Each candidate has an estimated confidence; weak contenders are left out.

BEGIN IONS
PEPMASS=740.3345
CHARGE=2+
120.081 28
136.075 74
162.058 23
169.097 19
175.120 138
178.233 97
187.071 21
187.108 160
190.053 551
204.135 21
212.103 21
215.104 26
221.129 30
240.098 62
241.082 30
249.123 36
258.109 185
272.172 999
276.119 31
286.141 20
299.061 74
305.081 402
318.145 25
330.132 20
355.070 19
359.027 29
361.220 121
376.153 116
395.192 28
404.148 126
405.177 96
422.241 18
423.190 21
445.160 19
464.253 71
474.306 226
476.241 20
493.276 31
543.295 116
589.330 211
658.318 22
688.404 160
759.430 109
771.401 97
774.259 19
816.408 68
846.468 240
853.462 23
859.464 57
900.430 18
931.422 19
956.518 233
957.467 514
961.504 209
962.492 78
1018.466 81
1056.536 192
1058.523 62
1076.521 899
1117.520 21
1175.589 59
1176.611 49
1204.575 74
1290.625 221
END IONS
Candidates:
* [+42.0106]-M[+15.9949]DVDDSAVDLSVR, probability 0.99
PTMs: acetylation on the N-terminus and oxidation on M1
Molecular formula: C59H98N16O26S
Error: -1.0 ppm
Intensity explained: 53%
Backbone bonds with an ion: 11 of 12
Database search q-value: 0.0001
Observed mass: 1478.654 Da
Peak identities:
m/z 175.12: y1 +R
m/z 361.22: y3 +SV
m/z 474.31: y4 +L
m/z 589.33: y5 +D
m/z 688.40: y6 +V
m/z 759.43: y7 +A
m/z 846.47: y8 +S
m/z 961.50: y9 +D
m/z 1076.52: y10 +D
m/z 1175.59: y11 +V
m/z 1290.63: y12 +D
m/z 190.05: b1 +[+42.0106]-M[+15.9949]
m/z 305.08: b2 +D
m/z 404.15: b3 +V
m/z 1058.52: y10-H2O
m/z 241.08: b2-CH4SO
m/z 774.26: b7-H2O
m/z 162.06: a1
m/z 376.15: a3
m/z 169.10: internal SV-H2O
m/z 187.11: internal SV
m/z 215.10: internal DV
m/z 286.14: internal AVD
m/z 330.13: internal DVD
m/z 445.16: internal DVDD

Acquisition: Species in the dataset: Spodoptera frugiperda and Trichoplusia ni. Recorded for this sample: strain: High Five; material: cells; extract: tryptic peptides, high pH reversed-phase prefractionated; method: MaxQuant Andromeda peak list, HCD FTMS. The protein sample was treated with trypsin for digestion. Multiply charged fragments may be listed at their singly charged m/z, since the data were charge-deconvoluted.